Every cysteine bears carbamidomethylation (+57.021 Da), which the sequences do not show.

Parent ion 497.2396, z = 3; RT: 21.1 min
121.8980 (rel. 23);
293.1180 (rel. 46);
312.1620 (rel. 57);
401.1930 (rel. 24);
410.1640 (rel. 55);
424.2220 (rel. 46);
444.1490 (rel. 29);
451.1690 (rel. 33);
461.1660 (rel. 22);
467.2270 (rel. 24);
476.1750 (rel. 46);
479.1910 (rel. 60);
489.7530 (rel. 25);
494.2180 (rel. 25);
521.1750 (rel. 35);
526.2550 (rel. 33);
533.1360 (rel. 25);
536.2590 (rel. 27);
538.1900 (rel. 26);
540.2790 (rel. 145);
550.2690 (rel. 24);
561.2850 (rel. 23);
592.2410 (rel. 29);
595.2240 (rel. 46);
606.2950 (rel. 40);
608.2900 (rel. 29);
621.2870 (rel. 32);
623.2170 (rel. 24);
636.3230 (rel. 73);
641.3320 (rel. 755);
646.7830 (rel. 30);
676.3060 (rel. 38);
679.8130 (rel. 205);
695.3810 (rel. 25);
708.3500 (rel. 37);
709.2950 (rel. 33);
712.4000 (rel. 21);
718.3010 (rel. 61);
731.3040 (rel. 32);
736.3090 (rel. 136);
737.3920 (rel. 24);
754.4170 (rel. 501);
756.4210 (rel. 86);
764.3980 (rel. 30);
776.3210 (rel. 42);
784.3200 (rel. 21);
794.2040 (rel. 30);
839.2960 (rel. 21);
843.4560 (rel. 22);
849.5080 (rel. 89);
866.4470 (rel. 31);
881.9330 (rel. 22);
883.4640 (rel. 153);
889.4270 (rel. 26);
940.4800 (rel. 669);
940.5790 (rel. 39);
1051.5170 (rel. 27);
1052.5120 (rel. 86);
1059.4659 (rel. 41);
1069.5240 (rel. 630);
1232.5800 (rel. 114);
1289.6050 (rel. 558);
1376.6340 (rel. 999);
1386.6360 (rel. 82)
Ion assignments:
- 641.33: y5
- 754.42: y6
- 883.46: y7
- 940.48: y8
- 1069.52: y9
- 1232.58: y10
- 1289.61: y11
- 1376.63: y12
- 736.31: b7
- 312.16: y5-H2O(2+)
- 737.39: y6-NH3
- 1051.52: y9-H2O
- 526.26: y9-H2O(2+)
- 679.81: y12-H2O(2+)
- 718.30: b7-H2O
What it could be:
  LSGYEGEITDLHR [99%]
Backbone bonds with an ion: 8 of 12
Protein match: Isoleucine--tRNA ligase, cytoplasmic (PDIGIT_LOCUS6069, A0A9W4XLL6)
Taxon: Periconia digitata
Measured neutral mass: 1488.697 Da
Order taken from the database: T9-R13

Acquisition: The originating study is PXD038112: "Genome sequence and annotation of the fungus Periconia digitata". The sample was obtained from Periconia digitata. Sample details: strain: Y3 (CNCM I-4278); material: mycelium. The peptides come from proteins digested with trypsin. Mass spectrometer: timsTOF Pro.